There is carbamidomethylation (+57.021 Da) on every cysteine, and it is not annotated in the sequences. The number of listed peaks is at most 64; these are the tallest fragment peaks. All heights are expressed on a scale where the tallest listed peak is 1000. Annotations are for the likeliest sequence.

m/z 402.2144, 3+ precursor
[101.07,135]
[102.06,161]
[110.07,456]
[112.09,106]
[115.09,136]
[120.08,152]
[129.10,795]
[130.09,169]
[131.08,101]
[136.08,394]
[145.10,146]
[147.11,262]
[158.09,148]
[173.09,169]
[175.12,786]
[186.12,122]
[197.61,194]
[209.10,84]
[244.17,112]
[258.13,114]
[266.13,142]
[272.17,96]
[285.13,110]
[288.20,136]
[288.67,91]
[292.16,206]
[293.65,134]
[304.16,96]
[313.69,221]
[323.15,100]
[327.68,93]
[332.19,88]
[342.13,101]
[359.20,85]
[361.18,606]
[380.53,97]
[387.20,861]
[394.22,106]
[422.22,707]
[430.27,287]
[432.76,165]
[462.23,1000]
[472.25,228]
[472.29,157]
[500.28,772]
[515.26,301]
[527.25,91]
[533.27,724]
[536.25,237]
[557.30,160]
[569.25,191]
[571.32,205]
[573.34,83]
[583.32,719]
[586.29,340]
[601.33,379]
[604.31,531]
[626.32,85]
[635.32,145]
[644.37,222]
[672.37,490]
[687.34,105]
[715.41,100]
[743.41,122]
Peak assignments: 175.12 -> y1, 304.16 -> y2, 361.18 -> y3, 462.23 -> y4, 533.27 -> y5, 604.31 -> y6, 387.20 -> b3, 500.28 -> b4, 601.33 -> b5, 672.37 -> b6, 743.41 -> b7, 158.09 -> y1-NH3, 515.26 -> y5-H2O, 258.13 -> y5-H2O++, 586.29 -> y6-H2O, 293.65 -> y6-H2O++, 687.34 -> y7-H2O, 583.32 -> b5-H2O, 292.16 -> b5-H2O++, 327.68 -> b6-H2O++, 472.29 -> a4, 573.34 -> a5, 644.37 -> a6, 715.41 -> a7, 145.10 -> int(TA-CO), 173.09 -> int(TA), 102.06 -> imm(E), 112.09 -> imm(R-NH3)
Peptide: RTELTAATGER
Certainty: 0.99
Other candidates: -
Precursor mass error: +0.5 ppm | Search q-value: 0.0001 | From protein: Disco-interacting protein 2 homolog B (Dip2b, Q3UH60) | Precursor neutral mass: 1203.621 Da | Residues the ladder does not order: R1-E3

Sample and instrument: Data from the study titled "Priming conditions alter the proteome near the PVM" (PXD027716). Species of origin: Mus musculus. Sample details: strain: T. gondii ME49 expressing GFP and luciferase; material: bone marrow-derived dendritic cells; treatment: Toxoplasma gondii infection; time: 2 h post-infection. The peptides result from digestion with trypsin. Acquisition details: instrument Q Exactive HF, fragmentation HCD.